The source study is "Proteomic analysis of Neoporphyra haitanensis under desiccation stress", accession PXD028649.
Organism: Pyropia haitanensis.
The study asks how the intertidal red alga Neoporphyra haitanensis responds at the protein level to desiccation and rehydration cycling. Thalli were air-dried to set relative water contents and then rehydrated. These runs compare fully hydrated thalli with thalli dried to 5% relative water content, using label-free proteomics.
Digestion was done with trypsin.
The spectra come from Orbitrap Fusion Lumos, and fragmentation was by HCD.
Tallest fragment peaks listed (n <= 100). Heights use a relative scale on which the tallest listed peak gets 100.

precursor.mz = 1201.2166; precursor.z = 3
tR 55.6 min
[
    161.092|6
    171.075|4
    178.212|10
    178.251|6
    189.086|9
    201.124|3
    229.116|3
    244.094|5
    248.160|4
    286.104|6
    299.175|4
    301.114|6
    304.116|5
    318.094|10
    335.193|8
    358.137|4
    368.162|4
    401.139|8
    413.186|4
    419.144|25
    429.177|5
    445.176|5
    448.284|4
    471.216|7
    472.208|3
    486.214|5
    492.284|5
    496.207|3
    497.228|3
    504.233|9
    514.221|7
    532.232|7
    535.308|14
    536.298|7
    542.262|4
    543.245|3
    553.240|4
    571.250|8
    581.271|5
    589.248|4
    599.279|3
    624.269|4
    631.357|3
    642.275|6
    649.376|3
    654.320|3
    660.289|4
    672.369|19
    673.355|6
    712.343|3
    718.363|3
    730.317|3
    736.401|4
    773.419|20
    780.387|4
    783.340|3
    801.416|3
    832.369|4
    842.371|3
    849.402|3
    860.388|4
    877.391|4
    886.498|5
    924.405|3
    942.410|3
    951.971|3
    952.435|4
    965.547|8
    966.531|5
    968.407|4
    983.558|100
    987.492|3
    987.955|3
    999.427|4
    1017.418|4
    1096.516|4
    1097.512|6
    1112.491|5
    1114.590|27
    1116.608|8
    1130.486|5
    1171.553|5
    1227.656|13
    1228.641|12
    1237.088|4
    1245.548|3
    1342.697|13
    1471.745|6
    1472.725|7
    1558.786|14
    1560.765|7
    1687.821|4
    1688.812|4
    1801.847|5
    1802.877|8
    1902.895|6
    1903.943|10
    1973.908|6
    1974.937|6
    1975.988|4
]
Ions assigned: a(2) 161.092, b(2)-H2O 171.075, b(2) 189.086, SL internal 201.124, DL internal 229.116, DQ internal 244.094, y(2) 248.160, b(3)-H2O 286.104, QGI internal 299.175, GDQ internal 301.114, b(3) 304.116, SDD internal 318.094, y(3) 335.193, GDQG internal 358.137, FGY internal 368.162, b(4) 419.144, y(4) 448.284, y(9)^2+ 492.284, a(5) 504.233, b(5)-H2O 514.221, b(5) 532.232, y(5) 535.308, b(6) 589.248, b(7)-H2O 642.275, b(7) 660.289, y(6) 672.369, y(7) 773.419, y(8) 886.498, y(17)^2+ 951.971, y(9)-H2O 965.547, y(9)-NH3 966.531, y(9) 983.558, y(18)^2+ 987.492, b(11) 1017.418, y(20)^2+ 1097.512, b(12)-H2O 1112.491, y(10) 1114.590, b(12) 1130.486, y(11) 1227.656, y(12) 1342.697, y(13) 1471.745, y(14) 1558.786, y(15) 1687.821, y(15) 13C 1688.812, y(16) 1801.847, y(17) 1902.895
Sequences that fit:
- TSDDLGAGDQGIMFGYATNESEDLMPLTHSLSTK [almost certain]
Molecular formula: C152H237N39O58S2
Mass error: +1.2 ppm
Matched intensity: 63%
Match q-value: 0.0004